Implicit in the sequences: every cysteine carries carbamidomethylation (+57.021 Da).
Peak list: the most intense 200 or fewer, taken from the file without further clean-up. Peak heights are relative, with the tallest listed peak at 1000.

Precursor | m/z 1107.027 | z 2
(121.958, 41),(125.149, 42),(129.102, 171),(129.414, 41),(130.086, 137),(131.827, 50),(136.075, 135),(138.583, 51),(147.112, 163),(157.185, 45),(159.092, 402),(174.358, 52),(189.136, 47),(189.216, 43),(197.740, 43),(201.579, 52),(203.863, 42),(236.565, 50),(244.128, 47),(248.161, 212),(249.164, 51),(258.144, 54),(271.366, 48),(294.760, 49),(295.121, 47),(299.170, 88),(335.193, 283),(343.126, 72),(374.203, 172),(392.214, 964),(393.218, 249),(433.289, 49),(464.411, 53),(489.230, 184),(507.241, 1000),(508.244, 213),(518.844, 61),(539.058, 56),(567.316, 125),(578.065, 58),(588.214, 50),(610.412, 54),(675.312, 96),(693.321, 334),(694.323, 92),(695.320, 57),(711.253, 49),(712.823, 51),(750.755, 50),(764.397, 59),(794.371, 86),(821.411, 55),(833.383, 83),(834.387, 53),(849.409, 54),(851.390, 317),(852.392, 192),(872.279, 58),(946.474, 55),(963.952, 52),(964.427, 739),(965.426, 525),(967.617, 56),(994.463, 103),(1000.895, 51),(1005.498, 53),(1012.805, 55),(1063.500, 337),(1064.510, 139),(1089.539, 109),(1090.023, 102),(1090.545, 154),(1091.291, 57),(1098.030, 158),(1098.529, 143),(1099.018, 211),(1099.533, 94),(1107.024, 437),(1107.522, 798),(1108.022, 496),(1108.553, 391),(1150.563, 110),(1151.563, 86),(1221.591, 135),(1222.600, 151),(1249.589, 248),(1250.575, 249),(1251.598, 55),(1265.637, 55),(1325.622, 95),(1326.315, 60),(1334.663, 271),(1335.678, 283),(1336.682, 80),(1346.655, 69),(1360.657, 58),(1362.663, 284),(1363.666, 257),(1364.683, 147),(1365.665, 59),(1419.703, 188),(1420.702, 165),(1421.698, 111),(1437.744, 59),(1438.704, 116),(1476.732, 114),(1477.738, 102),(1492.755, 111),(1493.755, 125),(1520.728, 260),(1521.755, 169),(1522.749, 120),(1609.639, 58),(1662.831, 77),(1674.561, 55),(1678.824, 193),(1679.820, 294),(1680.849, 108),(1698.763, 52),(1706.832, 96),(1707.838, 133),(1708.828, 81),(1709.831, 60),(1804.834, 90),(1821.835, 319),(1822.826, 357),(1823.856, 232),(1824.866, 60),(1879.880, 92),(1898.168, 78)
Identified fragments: 147.11 is y1 | 248.16 is y2 | 335.19 is y3 | 392.21 is y4 | 507.24 is y5 | 693.32 is y6 | 794.37 is y7 | 851.39 is y8 | 1150.56 is y10 | 849.41 is b8 | 964.43 is b9 | 1063.50 is b10 | 1249.59 is b11 | 1362.66 is b12 | 1419.70 is b13 | 1520.73 is b14 | 1706.83 is b15 | 1821.84 is b16 | 129.10 is y1-H2O | 130.09 is y1-NH3 | 374.20 is y4-H2O | 489.23 is y5-H2O | 675.31 is y6-H2O | 833.38 is y8-H2O | 946.47 is y9-H2O | 1346.66 is y12-H2O | 1804.83 is b16-NH3 | 821.41 is a8 | 1221.59 is a11 | 1334.66 is a12 | 1678.82 is a15 | 1098.03 is prec-H2O++ | 1107.02 is prec++ | 159.09 is W immonium | 249.16 is y2 isotope | 393.22 is y4 isotope | 508.24 is y5 isotope | 694.32 is y6 isotope | 695.32 is y6 2nd isotope | 834.39 is y8-H2O isotope | 852.39 is y8 isotope | 965.43 is b9 isotope | 1064.51 is b10 isotope | 1098.53 is prec-H2O++ isotope | 1107.52 is prec++ isotope | 1108.02 is prec++ 2nd isotope | 1151.56 is y10 isotope | 1222.60 is a11 isotope | 1335.68 is a12 isotope | 1336.68 is a12 2nd isotope | 1363.67 is b12 isotope | 1420.70 is b13 isotope | 1421.70 is b13 2nd isotope | 1679.82 is a15 isotope | 1707.84 is b15 isotope | 1708.83 is b15 2nd isotope | 1709.83 is b15 3rd isotope | 1822.83 is b16 isotope
Proposed peptide: RLGTGCFGDVWLGTWN(+0.98)GSTK
Probability correct: 99%
Close rivals: n/a
PTMs: deamidation on N16
Chemical formula: C98H145N27O30S
Cleavages seen: 12 of 19
Organism: Homo sapiens

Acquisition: The sample was obtained from Homo sapiens. Sample conditions: clinical group: histologically normal; time: adult; material: monocytes; extract: basic reversed-phase peptide fractionation; method: basic reversed-phase fractionation, LTQ Orbitrap Elite; fraction: 02. Enzymatic digestion was performed using trypsin. Ion dissociation was performed by HCD.